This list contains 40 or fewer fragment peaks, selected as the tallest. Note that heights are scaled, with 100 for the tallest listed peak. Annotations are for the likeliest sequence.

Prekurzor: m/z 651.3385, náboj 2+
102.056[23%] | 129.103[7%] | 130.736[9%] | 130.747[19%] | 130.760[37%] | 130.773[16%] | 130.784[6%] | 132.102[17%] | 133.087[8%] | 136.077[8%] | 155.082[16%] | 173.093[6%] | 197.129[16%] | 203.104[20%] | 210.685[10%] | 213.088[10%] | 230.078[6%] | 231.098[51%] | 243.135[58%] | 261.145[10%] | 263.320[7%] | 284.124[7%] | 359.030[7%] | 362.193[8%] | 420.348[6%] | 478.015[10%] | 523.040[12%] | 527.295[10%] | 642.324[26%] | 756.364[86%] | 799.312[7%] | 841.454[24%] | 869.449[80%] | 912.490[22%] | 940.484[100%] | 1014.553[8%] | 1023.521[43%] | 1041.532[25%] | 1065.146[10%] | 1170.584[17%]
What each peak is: 940.48 b8 | 756.36 b6 | 869.45 b7 | 243.14 y2-18 | 231.10 internal TE | 1023.52 b9-18 | 642.32 b5 | 1041.53 b9 | 841.45 a7 | 102.06 imm(E) | 912.49 a8 | 203.10 internal TE-28 | 132.10 y1 | 1170.58 b10 | 155.08 internal AT-18 | 213.09 internal TE-18 | 261.15 y2 | 527.30 b4 | 362.19 y3 | 173.09 internal AT | 230.08 internal DN
Assignment: REQIDNLATEL
Confidence: 99%
Precursor mass error: +0.1 ppm; Protein: SNARE-associated protein Snapin (SNAPIN, O95295); Residues: 55-65

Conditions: organism=Homo sapiens. The peptides were analyzed without enzymatic digestion. What were the spectra measured on? Q Exactive HF.